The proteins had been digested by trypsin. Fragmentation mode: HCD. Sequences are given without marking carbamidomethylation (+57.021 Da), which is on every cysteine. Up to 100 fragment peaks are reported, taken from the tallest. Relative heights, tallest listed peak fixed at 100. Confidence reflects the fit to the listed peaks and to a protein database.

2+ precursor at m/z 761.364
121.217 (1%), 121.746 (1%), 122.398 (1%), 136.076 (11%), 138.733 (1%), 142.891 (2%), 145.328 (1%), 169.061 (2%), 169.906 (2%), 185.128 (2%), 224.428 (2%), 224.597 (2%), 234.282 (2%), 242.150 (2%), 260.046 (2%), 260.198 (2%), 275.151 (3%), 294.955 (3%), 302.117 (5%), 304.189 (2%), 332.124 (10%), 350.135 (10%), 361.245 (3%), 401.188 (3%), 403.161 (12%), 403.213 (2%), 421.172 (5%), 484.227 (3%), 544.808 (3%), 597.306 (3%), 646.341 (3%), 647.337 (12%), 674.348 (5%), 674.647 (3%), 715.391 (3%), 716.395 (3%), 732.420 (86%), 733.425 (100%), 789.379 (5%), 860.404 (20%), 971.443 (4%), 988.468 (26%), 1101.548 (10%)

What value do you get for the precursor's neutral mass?
1520.713 Da, calculated as (m/z − 1.00728) × 2.

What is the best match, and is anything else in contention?
[+42.0106]-SGYAIQADEEQLR
ID confidence: 99%

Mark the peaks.
m/z 136.076: immonium Y
m/z 169.061: b2-H2O
m/z 332.124: b3-H2O
m/z 350.135: b3
m/z 403.161: b4-H2O
m/z 421.172: b4
m/z 674.348: y5
m/z 789.379: y6
m/z 860.404: y7
m/z 971.443: y8-NH3
m/z 988.468: y8
m/z 1101.548: y9

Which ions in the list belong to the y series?
y5, y6, y7, y8 and y9.